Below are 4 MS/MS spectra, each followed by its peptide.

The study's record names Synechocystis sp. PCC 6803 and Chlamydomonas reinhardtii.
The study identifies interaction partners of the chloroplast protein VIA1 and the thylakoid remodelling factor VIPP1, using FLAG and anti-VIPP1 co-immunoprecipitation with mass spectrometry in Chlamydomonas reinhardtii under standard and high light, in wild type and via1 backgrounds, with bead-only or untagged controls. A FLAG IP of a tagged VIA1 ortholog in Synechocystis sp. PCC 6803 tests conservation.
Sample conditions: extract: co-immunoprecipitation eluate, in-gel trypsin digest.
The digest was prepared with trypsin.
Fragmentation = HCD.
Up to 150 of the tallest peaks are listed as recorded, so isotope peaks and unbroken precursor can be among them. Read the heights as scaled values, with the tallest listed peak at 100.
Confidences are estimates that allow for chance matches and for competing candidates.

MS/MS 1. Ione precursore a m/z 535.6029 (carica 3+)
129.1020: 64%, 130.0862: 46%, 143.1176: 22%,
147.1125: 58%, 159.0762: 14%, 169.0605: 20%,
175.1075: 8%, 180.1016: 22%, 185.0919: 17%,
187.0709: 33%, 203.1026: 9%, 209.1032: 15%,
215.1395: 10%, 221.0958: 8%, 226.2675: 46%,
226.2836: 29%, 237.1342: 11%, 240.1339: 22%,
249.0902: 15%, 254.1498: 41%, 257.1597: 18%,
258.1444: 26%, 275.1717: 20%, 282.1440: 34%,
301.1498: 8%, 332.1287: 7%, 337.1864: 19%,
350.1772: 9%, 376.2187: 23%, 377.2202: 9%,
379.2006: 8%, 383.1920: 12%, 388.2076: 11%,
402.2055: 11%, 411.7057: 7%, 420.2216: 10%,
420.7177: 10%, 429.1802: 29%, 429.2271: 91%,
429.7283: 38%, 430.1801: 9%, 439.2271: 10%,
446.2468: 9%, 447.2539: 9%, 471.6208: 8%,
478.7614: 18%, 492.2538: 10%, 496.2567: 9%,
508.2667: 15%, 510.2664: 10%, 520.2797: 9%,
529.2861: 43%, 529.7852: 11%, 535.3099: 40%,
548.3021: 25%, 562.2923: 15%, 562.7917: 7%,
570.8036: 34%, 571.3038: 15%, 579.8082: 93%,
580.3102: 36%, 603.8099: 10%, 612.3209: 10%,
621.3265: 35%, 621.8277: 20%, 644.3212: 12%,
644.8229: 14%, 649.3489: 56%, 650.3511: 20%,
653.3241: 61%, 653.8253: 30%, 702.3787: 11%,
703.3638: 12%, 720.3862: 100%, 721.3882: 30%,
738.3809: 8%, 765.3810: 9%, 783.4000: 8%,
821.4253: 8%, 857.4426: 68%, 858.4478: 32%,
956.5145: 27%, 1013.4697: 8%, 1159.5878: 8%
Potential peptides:
1. EGLM[Oxidation]TTVHATTATQK [high]
Modified residues: oxidation on M4 | Molecular formula: C66H113N19O25S | Intensity explained: 78%
Ions assigned: 129.1020 -> y1-H2O; 130.0862 -> y1-NH3; 147.1125 -> y1; 159.0762 -> a2; 169.0605 -> b2-H2O; 175.1075 -> int(TT-CO); 180.1016 -> y3-NH3 2+; 185.0919 -> int(TT-H2O); 187.0709 -> b2; 203.1026 -> int(TT); 209.1032 -> int(HA); 221.0958 -> int(M[Oxidation]T-CO); 237.1342 -> int(VH); 249.0902 -> int(M[Oxidation]T); 257.1597 -> y2-H2O; 258.1444 -> y2-NH3; 275.1717 -> y2; 282.1440 -> b3-H2O; 301.1498 -> int(ATQ); 376.2187 -> y3; 377.2202 -> y3 M+1; 383.1920 -> b4-CH4SO; 420.2216 -> y8-H2O 2+; 420.7177 -> y8-NH3 2+; 429.1802 -> b4-H2O; 429.2271 -> y8 2+; 429.7283 -> y8 2+ M+1; 430.1801 -> b4-H2O M+1; 439.2271 -> int(TTVH); 447.2539 -> y4; 478.7614 -> y9 2+; 520.2797 -> y10-H2O 2+; 529.2861 -> y10 2+; 529.7852 -> y10 2+ M+1; 548.3021 -> y5; 570.8036 -> y11-H2O 2+; 571.3038 -> y11-H2O 2+ M+1; 579.8082 -> y11 2+; 580.3102 -> y11 2+ M+1; 621.3265 -> y12-CH4SO 2+; 621.8277 -> y12-CH4SO 2+ M+1; 644.3212 -> y12-H2O 2+; 644.8229 -> y12-H2O 2+ M+1; 649.3489 -> y6; 650.3511 -> y6 M+1; 653.3241 -> y12 2+; 653.8253 -> y12 2+ M+1; 702.3787 -> y7-H2O; 703.3638 -> y7-NH3; 720.3862 -> y7; 721.3882 -> y7 M+1; 738.3809 -> y14 2+; 857.4426 -> y8; 858.4478 -> y8 M+1; 956.5145 -> y9

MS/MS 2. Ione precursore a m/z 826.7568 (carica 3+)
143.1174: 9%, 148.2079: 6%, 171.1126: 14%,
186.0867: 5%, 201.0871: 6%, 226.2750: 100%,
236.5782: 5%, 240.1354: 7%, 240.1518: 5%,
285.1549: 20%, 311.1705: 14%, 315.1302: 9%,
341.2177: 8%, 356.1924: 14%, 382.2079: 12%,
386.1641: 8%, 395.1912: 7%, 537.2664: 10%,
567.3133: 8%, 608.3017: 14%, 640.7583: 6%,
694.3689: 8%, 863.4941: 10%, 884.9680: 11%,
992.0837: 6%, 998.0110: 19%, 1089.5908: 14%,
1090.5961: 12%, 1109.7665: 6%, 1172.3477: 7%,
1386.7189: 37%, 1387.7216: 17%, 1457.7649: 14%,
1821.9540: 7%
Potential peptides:
1. AVNAEPEPAAAAPAEPEPAKPEPPK [fairly high]
Modified residues: none | Molecular formula: C110H172N28O37 | Intensity explained: 52% | Protein: NAD(P)-binding domain-containing protein (CHLRE_06g269050v5, A0A2K3DN68) | Location: 655-679 | Species: Chlamydomonas reinhardtii
Ions assigned: 143.1174 -> a2; 171.1126 -> b2; 240.1354 -> int(PAA); 285.1549 -> b3; 311.1705 -> int(PAAA); 315.1302 -> int(NAE); 341.2177 -> y3; 356.1924 -> b4; 382.2079 -> int(PAAAA); 395.1912 -> int(PEPA); 537.2664 -> int(PEPAAA); 567.3133 -> y5; 863.4941 -> y8; 1089.5908 -> y10; 1090.5961 -> y10 M+1; 1386.7189 -> y13; 1387.7216 -> y13 M+1; 1457.7649 -> y14

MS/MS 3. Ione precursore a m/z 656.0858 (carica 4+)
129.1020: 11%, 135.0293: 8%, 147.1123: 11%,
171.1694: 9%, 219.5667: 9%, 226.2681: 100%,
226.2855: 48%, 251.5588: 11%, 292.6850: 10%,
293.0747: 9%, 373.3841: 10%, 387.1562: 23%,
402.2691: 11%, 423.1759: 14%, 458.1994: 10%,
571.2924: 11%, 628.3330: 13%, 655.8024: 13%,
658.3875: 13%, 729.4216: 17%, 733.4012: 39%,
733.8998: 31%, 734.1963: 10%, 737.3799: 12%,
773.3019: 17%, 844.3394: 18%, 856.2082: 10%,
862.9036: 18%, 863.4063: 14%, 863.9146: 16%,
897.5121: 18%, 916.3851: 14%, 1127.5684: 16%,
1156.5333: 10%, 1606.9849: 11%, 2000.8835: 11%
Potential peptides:
1. GVHAM[Oxidation]GGM[Oxidation]AAQIPIKDDPAANAAALAK [fairly high]
Modified residues: oxidation on M5 and oxidation on M8 | Molecular formula: C111H185N33O36S2 | Intensity explained: 46% | Protein: Malate synthase (MS1, Q6X898) | Location: 324-350 | Species: Chlamydomonas reinhardtii
Ions assigned: 129.1020 -> a2; 147.1123 -> y1; 387.1562 -> b8 2+; 402.2691 -> y4; 628.3330 -> y13 2+; 658.3875 -> y7; 729.4216 -> y8; 733.4012 -> y15 2+; 733.8998 -> y15 2+ M+1; 773.3019 -> b8; 844.3394 -> b9; 862.9036 -> b17 2+; 863.4063 -> b17 2+ M+1; 863.9146 -> b17 2+ M+2; 897.5121 -> y10; 1127.5684 -> y12

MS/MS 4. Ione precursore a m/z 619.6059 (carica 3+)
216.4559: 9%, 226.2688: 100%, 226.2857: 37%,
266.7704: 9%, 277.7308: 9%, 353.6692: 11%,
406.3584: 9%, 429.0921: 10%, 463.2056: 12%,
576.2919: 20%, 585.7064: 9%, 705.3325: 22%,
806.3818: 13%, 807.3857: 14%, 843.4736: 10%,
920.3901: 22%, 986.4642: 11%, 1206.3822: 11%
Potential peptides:
1. FTHGFSGADMTEIC[Carbamidomethyl]QR [fairly high]
Modified residues: carbamidomethylation on C14 | Molecular formula: C78H117N23O26S2 | Intensity explained: 26% | Protein: Uncharacterized protein (CHLRE_06g269950v5, A8HW56) | Location: 685-700 | Species: Chlamydomonas reinhardtii
Ions assigned: 463.2056 -> y3; 576.2919 -> y4; 705.3325 -> y5; 806.3818 -> y6; 920.3901 -> b9